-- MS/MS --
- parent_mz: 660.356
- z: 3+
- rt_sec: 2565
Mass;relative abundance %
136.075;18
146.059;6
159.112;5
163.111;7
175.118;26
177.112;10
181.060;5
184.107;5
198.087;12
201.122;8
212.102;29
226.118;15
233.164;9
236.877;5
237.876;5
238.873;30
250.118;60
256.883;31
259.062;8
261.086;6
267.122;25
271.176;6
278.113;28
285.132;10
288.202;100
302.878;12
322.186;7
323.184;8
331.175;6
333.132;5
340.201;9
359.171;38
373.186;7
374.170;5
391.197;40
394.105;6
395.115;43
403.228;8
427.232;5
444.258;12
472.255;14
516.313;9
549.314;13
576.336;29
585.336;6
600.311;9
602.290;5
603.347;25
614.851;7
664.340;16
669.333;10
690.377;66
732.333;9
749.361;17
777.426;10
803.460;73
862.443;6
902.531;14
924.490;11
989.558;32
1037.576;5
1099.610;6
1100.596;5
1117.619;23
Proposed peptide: NYLPNFIQSVLSSIDLR
Confidence: 99%
Lower-ranked matches: -
Modified residues: none
Monoisotopic mass: 1978.0524 Da
Matched intensity: 65%
Bonds covered: 14 of 16
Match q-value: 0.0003
Taxon: Mus musculus
Precursor neutral mass: 1978.046 Da
Labelled peaks:
- y2, 288.20
- y7, 803.46
- y6, 690.38
- a2, 250.12
- b3, 391.20
- int. PNF, 359.17
- y9, 989.56
- int. PN, 212.10
- b2, 278.11
- y1, 175.12
- y5, 603.35
- y10, 1117.62
- Imm-Y, 136.08
- b6, 749.36
- int. LPNF, 472.26
- y8, 902.53
- y16-NH3 2+, 924.49
- b6-NH3, 732.33
- y4, 516.31
- int. PNFIQ, 600.31
- int. LS, 201.12
- y3, 403.23
- b3-H2O, 373.19
- y10-H2O, 1099.61
- y2-NH3, 271.18
- b7, 862.44
- b2-NH3, 261.09
- y5-H2O, 585.34
- int. PN-CO, 184.11
- y10-NH3, 1100.60
- b3-NH3, 374.17
- b5, 602.29

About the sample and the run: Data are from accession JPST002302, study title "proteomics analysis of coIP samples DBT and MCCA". The biological source of the sample is Mus musculus. Sample conditions: genotype: wild type; treatment: IgG control pull-down. Proteins were subjected to digestion with trypsin. The instrument was Q Exactive, and the fragmentation method was HCD.